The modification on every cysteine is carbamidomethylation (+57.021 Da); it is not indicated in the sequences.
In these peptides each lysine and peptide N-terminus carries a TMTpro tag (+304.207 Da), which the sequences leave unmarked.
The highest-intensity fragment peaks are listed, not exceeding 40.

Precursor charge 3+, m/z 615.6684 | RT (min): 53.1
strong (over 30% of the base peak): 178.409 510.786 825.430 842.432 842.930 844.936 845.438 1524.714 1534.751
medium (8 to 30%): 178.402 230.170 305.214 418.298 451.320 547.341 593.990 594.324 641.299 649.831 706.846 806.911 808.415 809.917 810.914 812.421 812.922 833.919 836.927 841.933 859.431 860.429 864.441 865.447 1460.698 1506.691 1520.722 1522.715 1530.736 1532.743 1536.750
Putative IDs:
#1 IEYDTFGELK + a sodium ion in place of a proton (+21.982 Da) (site open), 35%
Precursor neutral mass: 1843.983 Da
Peak identities:
305.214	cleaved tag
418.298	b1
451.320	y1
510.786	y6^2
547.341	b2
649.831	y8^2
825.430	b4

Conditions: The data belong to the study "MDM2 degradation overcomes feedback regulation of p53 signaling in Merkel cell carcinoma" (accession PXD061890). The sample comes from Homo sapiens. The protein sample was treated with trypsin for digestion. Setup: Orbitrap Fusion Lumos, HCD.